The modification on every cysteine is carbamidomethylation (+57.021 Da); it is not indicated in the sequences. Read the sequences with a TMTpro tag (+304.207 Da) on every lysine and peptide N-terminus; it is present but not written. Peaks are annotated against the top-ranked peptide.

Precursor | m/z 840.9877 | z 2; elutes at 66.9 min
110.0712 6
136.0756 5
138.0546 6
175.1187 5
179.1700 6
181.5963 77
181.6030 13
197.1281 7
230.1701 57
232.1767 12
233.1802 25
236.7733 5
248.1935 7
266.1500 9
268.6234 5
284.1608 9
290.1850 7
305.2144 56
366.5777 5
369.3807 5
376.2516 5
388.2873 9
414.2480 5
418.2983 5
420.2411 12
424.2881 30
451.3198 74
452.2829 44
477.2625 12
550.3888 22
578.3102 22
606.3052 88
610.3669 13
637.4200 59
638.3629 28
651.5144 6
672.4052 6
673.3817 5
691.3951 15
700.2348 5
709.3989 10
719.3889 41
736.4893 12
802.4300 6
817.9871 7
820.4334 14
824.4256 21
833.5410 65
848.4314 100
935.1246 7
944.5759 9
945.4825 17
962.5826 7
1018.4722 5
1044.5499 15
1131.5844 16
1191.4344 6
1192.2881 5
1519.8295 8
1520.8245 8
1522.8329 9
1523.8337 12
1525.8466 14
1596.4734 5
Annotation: 451.3198 = y1 +K | 550.3888 = y2 +V | 637.4200 = y3 +S | 736.4893 = y4 +V | 833.5410 = y5 +P | 962.5826 = y6 +E | 420.2411 = b1 +S(fo) | 477.2625 = b2 +G | 606.3052 = b3 +E | 719.3889 = b4 +I | 848.4314 = b5 +E | 945.4825 = b6 +P | 1044.5499 = b7 +V | 1131.5844 = b8 +S | 944.5759 = y6-H2O | 578.3102 = a3 | 691.3951 = a4 | 820.4334 = a5 | 197.1281 = internal-PV | 266.1500 = internal-PVS-H2O | 284.1608 = internal-PVS | 305.2144 = intact tag
Leading candidate: S(fo)GEIEPVSVK [0.90]
Formula: C62[13C]14H127N13[15N]4O24
Intensity explained: 56%
Neutral mass: 1679.961 Da
Order not fixed by the main ion series: none

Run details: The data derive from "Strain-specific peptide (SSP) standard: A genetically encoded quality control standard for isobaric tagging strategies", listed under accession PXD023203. The biological source of the sample is Mus musculus. Sample conditions: material: liver; mixed channels: liver from 8 mouse strains (129S1/SvImJ, A/J, C57BL/6J, CAST/EiJ, NOD/ShiLtJ, NZO/HlLtJ, PWK/PhJ, WSB/EiJ). Protease used: trypsin. Tandem mass spectra were obtained on Orbitrap Eclipse by means of HCD fragmentation.